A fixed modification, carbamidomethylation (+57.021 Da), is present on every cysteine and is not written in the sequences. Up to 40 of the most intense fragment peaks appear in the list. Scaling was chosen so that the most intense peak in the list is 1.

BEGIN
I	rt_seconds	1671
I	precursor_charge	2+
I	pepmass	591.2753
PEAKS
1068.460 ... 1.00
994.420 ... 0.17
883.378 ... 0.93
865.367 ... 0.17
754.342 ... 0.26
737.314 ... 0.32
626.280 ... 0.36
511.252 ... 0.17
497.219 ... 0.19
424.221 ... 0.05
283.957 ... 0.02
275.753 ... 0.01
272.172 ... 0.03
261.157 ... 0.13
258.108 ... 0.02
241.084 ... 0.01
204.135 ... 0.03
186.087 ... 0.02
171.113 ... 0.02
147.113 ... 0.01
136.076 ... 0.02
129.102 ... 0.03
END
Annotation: 147.113 (y(1)+), 204.135 (y(2)+), 261.157 (y(3)+), 424.221 (y(4)+), 511.252 (y(5)+), 626.280 (y(6)+), 754.342 (y(7)+), 883.378 (y(8)+), 1068.460 (y(10)+), 171.113 (b(2)+), 129.102 (y(1)-H2O+), 737.314 (y(7)-NH3+), 865.367 (y(8)-H2O+), 994.420 (y(9)-NH3+), 497.219 (y(9)-H2O++), 186.087 (internal GQ), 258.108 (internal QE), 136.076 (imm Y)
Call: LGQEQDSYGGK
Probability: 99%
Precursor error: +0.0 ppm; Bond coverage: 10 of 10; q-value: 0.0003; Protein: Serum amyloid P-component (APCS, P02743); Position in protein: 152-162; Organism: Homo sapiens; Neutral mass: 1180.536 Da; Cleavage: one end was not made by the enzyme; Order not fixed by the main ion series: none

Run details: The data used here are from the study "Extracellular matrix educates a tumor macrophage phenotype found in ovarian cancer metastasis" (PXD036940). Taxon: Homo sapiens. Experimental condition: clinical group: ovarian cancer metastasis; extract: ECM enrichment, urea solubilization, trypsin digest. enzyme=trypsin. Source instrument: Q Exactive.